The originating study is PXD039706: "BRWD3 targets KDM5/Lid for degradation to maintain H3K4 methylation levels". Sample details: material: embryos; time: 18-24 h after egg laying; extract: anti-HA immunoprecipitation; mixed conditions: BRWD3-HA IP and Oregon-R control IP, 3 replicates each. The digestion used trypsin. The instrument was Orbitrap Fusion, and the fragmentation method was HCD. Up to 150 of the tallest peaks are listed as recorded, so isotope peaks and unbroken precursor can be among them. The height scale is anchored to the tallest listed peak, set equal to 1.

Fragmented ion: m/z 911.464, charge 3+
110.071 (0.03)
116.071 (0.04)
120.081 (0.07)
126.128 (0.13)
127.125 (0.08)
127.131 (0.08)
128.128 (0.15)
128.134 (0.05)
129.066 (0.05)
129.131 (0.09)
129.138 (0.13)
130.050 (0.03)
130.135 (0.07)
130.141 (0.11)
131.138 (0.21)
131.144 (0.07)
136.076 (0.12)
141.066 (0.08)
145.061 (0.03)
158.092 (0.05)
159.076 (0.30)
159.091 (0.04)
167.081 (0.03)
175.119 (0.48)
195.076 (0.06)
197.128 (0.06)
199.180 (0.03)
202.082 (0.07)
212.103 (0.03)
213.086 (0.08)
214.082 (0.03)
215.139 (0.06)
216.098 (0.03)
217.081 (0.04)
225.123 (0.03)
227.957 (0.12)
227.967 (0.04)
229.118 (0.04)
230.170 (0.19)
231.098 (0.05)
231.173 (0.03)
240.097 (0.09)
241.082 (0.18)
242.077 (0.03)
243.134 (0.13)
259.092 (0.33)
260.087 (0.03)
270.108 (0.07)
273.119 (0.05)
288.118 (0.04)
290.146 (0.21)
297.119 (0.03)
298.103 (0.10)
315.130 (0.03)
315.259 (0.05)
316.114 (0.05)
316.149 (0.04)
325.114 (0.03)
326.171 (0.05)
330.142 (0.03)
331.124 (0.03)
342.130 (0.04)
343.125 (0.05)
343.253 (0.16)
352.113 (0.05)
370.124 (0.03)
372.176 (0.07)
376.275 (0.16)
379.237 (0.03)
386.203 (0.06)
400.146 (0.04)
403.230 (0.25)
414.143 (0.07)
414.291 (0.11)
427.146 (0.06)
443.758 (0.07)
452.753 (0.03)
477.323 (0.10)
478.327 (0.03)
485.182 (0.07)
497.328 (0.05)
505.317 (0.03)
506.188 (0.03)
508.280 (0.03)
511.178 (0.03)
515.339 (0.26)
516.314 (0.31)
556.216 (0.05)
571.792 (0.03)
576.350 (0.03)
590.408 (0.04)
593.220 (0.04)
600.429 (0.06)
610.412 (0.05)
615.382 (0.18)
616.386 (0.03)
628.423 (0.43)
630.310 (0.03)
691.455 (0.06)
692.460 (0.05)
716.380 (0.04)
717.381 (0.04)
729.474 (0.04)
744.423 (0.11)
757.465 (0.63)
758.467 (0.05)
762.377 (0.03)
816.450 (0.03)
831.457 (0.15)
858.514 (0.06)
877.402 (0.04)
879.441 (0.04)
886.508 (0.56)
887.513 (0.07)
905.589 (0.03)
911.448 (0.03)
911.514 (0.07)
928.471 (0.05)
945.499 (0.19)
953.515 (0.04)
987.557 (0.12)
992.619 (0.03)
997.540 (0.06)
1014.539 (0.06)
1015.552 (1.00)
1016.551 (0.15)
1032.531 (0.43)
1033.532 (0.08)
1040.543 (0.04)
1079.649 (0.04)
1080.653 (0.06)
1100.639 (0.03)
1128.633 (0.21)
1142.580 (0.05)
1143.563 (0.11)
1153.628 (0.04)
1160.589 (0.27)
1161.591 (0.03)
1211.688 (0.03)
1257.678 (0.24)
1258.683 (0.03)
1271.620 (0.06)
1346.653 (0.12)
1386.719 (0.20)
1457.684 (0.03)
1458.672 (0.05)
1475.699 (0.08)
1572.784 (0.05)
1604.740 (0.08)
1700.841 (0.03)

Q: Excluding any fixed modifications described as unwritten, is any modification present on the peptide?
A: Yes, it is modified: a TMT 6/10/11-plex tag on the N-terminus and carbamidomethylation on E11.

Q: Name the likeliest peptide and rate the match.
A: {"(tmt)-IATLEEELEEE(cam)QSNSEVLLDR": "90%"}

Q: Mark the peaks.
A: 175.119 y1+ +R | 290.146 y2+ +D | 403.230 y3+ +L | 516.314 y4+ +L | 615.382 y5+ +V | 744.423 y6+ +E | 831.457 y7+ +S | 945.499 y8+ +N | 1032.531 y9+ +S | 1160.589 y10+ +Q | 1346.653 y11+ +E(cam) | 1475.699 y12+ +E | 1604.740 y13+ +E | 343.253 b1+ +(tmt)-I | 414.291 b2+ +A | 515.339 b3+ +T | 628.423 b4+ +L | 757.465 b5+ +E | 886.508 b6+ +E | 1015.552 b7+ +E | 1128.633 b8+ +L | 1257.678 b9+ +E | 1386.719 b10+ +E | 1572.784 b11+ +E(cam) | 1700.841 b12+ +Q | 158.092 y1-NH3+ | 273.119 y2-NH3+ | 386.203 y3-NH3+ | 928.471 y8-NH3+ | 1142.580 y10-H2O+ | 1143.563 y10-NH3+ | 571.792 y10-H2O++ | 1457.684 y12-H2O+ | 1458.672 y12-NH3+ | 497.328 b3-H2O+ | 610.412 b4-H2O+ | 997.540 b7-H2O+ | 315.259 a1+ | 600.429 a4+ | 729.474 a5+ | 858.514 a6+ | 987.557 a7+ | 1100.639 a8+ | 197.128 internal-TL-H2O | 202.082 internal-SN | 215.139 internal-TL | 216.098 internal-QS | 217.081 internal-SE | 225.123 internal-LE-H2O | 229.118 internal-EV | 231.098 internal-EE-CO | 241.082 internal-EE-H2O | 243.134 internal-LE | 259.092 internal-EE | 288.118 internal-EE(cam)-CO | 297.119 internal-E(cam)Q-H2O | 298.103 internal-EE(cam)-H2O | 315.130 internal-E(cam)Q | 316.114 internal-EE(cam) | 316.149 internal-SEV | 330.142 internal-QSN | 331.124 internal-NSE | 372.176 internal-LEE | 230.170 whole tag | 126.128 reporter | 127.125 reporter | 127.131 reporter | 128.128 reporter | 128.134 reporter | 129.131 reporter | 129.138 reporter | 130.135 reporter | 130.141 reporter | 131.138 reporter | 131.144 reporter | 231.173 whole tag 13C | 616.386 y5+ 13C | 758.467 b5+ 13C | 887.513 b6+ 13C | 1016.551 b7+ 13C | 1033.532 y9+ 13C | 1161.591 y10+ 13C | 1258.683 b9+ 13C

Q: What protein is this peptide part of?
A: Myosin heavy chain, non-muscle (zip, Q99323), residues 1822 to 1842; number of other genes with the same peptide: 1.

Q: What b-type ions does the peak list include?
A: b1, b2, b3, b4, b5, b6, b7, b8, b9, b10, b11 and b12.

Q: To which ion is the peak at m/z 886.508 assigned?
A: m/z 886.508 is assigned as b6+, that is, the first 6 residues (IATLEE), charge 1+.

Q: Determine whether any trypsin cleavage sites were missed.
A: No.